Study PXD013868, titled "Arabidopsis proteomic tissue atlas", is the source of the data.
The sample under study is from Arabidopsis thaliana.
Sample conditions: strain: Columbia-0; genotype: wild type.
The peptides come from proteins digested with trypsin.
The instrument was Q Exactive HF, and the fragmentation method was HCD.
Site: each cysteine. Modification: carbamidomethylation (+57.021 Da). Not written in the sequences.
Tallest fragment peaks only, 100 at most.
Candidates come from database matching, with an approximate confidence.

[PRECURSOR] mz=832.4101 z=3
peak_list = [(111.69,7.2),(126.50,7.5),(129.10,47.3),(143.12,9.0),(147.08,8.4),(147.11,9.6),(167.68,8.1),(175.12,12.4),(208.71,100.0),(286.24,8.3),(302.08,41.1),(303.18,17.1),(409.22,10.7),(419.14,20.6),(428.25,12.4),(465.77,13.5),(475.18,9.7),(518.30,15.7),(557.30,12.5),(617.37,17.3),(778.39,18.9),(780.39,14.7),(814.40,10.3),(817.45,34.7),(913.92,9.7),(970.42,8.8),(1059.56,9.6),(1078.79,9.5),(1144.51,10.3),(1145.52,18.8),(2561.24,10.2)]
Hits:
1. VAKEELAQECDYEIEAVSQKR | fairly high, 90%
Modified residues: only the fixed ones
Molecular formula: C105H171N29O39S
Monoisotopic mass: 2494.2010 Da
Precursor error: +3.0 ppm
Matched intensity: 27%
Bond coverage: 8 of 20
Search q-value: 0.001
Assignments: 175.12 -> y1 | 518.30 -> y4 | 617.37 -> y5 | 817.45 -> y7 | 409.22 -> y7^2 | 465.77 -> y8^2 | 1059.56 -> y9 | 428.25 -> b4 | 557.30 -> b5 | 143.12 -> a2